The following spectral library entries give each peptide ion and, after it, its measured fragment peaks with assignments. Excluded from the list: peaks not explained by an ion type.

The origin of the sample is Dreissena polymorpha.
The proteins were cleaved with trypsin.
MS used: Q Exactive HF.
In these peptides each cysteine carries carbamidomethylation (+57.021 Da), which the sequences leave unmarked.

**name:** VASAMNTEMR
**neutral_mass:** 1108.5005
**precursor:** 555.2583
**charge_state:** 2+
# m/z,intensità,assegnazione
84.045,7,imm(E-H2O)
102.056,6,imm(E)
104.053,29,imm(M)
112.087,7,imm(R-NH3)
131.082,23,int AS-CO
143.118,94,a(2)
158.092,10,y(1)-NH3
159.077,21,int AS
171.113,85,b(2)
175.119,56,y(1)
258.145,9,b(3)
306.160,30,y(2)
536.249,20,y(4)
633.266,10,y(5)-NH3
650.292,53,y(5)
781.331,74,y(6)
852.363,35,y(7)
921.399,8,y(8)-H2O
939.405,100,y(8)
1010.435,36,y(9)
END
Certainty: 0.99

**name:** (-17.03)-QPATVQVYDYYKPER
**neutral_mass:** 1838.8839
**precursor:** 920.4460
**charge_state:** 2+
# m/z,intensità,assegnazione
136.076,26,imm(Y)
145.097,31,int AT-CO
155.081,13,int AT-H2O
173.092,9,int AT
175.119,51,y(1)
209.090,6,b(2)
228.134,12,int VQ
252.134,11,a(3)
353.185,8,a(4)
363.166,100,b(4)-H2O
381.175,55,b(4)
401.215,66,y(3)
462.234,77,b(5)-H2O
463.225,8,b(5)-NH3
480.246,35,b(5)
529.308,21,y(4)
608.299,7,b(6)
692.369,8,y(5)
707.377,11,b(7)
855.435,55,y(6)
970.460,31,y(7)
1133.524,81,y(8)
1232.597,59,y(9)
1342.628,10,y(10)-H2O
1343.629,26,y(10)-NH3
1360.654,82,y(10)
1459.725,22,y(11)
END
Certainty: 0.99

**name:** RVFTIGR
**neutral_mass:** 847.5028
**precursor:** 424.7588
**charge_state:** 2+
# m/z,intensità,assegnazione
72.081,79,imm(V)
74.061,43,imm(T)
86.097,100,imm(L/I)
112.087,38,imm(R-NH3)
120.081,13,imm(F)
157.108,21,y(1)-H2O
158.093,41,y(1)-NH3
175.119,72,y(1)
215.113,27,y(2)-NH3
228.182,6,a(2)
232.140,6,y(2)
416.246,89,p-NH3++
446.267,5,y(4)
487.270,8,b(4)-NH3
504.292,23,b(4)
589.383,13,a(5)
593.340,43,y(5)
617.377,12,b(5)
646.402,6,a(6)
674.396,14,b(6)
692.409,36,y(6)
END
Certainty: 0.99